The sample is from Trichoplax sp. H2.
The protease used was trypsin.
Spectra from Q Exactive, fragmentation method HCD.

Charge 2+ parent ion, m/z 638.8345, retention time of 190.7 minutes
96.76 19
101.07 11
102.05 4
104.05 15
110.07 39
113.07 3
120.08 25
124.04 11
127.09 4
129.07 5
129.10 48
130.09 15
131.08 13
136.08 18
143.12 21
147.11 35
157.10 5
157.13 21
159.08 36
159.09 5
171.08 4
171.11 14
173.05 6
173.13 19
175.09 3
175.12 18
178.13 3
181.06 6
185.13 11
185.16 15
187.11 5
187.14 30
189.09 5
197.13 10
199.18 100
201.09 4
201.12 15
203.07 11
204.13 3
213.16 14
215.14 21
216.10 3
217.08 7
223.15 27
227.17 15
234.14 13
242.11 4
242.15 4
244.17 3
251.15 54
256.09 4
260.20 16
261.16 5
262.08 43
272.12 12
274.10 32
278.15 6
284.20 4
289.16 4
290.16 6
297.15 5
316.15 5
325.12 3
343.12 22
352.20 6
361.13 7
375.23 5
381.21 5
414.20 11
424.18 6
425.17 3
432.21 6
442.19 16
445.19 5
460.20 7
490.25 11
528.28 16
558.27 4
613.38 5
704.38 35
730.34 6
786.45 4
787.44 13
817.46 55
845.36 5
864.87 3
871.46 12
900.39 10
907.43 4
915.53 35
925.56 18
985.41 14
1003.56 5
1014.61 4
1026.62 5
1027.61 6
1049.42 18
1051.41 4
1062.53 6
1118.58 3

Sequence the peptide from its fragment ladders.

The precursor has m/z 638.8345 and charge 2+, which gives a neutral mass of 1275.654 Da.

y ions, from the C-terminus, starting at water plus a proton (19.018):
y1 147.11: +128.09 = K
y2 260.20: +113.09 = L/I
y3 375.23: +115.03 = D
y4 490.25: +115.02 = D
y6 704.38: +214.13 = possibly L/I + T
y7 817.46: +113.08 = L/I
y9 1003.56: +186.10 = possibly S + V
y10 1118.58: +115.02 = D
From the final y ion to the full peptide (MH+): 158.08 = possibly A + S, or G + T

b fragments, read from the N-terminus, starting with one proton (1.007):
b2 159.08: +158.07 = possibly A + S, or G + T
b3 274.10: +115.02 = D
b4 361.13: +87.03 = S
b5 460.20: +99.07 = V

What the steps support is <gap 158.07>DSVL<gap 214.13>DDLK; they leave the rest open. Leu and Ile weigh the same, so both are written L.

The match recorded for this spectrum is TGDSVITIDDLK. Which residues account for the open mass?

The gap of 158.07 is TG, calculated 158.069.
The gap of 214.13 is TI, calculated 214.132.
Total: 1275.656 Da calculated, 1275.654 Da from the precursor.

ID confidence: confident, 99%
Fragment ions: 129.10 y1-H2O, 130.09 y1-NH3, 131.08 a2, 147.11 y1, 159.08 b2, 256.09 b3-H2O, 260.20 y2, 274.10 b3, 343.12 b4-H2O, 361.13 b4, 375.23 y3, 432.21 a5, 442.19 b5-H2O, 445.19 TIDD internal, 460.20 b5, 490.25 y4, 704.38 y6, 817.46 y7, 1003.56 y9, 1118.58 y10
Looks chimeric with: LIGM[+15.9949]DSDFFSK (2+), giving 227.17 b2, 234.14 y2, 284.20 b3, 381.21 y3, 528.28 y4, 730.34 y6, 1049.42 y9